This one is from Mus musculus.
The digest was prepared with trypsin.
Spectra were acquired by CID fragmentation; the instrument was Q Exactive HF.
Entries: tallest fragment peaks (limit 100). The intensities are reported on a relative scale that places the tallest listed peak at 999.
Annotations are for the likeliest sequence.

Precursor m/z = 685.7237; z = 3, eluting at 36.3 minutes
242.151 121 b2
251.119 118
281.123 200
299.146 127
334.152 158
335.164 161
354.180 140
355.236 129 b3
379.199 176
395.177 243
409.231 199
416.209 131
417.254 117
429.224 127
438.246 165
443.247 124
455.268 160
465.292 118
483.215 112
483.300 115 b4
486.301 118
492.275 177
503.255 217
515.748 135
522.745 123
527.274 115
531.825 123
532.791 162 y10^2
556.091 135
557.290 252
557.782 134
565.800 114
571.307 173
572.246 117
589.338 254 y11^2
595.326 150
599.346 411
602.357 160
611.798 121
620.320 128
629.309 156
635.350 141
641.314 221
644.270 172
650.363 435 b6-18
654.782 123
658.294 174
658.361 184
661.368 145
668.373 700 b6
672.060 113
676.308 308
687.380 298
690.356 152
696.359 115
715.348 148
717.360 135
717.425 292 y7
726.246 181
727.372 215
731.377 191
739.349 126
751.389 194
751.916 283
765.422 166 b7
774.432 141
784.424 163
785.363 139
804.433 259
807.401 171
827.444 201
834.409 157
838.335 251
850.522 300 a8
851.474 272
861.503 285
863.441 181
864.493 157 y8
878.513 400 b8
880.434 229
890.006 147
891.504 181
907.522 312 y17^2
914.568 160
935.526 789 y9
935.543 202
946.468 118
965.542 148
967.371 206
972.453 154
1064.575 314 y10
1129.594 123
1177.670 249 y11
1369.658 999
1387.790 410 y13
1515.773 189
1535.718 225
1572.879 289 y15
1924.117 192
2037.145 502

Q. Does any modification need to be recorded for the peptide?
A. None to report.

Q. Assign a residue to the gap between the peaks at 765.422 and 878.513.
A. The gap amounts to 113.091; the matching residue is leucine or isoleucine (L/I) at residue mass 113.084.

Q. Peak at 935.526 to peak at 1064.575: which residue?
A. The distance between the peaks is 129.049, which fits the residue mass of glutamate (E), 129.043.

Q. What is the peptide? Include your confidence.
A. QLLQANPILEAFGNAKTVK
Chance of being right: 98%

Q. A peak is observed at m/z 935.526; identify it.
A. m/z 935.526: y9, the last 9 residues (AFGNAKTVK), charge 1+.

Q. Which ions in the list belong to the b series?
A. b2, b3, b4, b6, b7 and b8.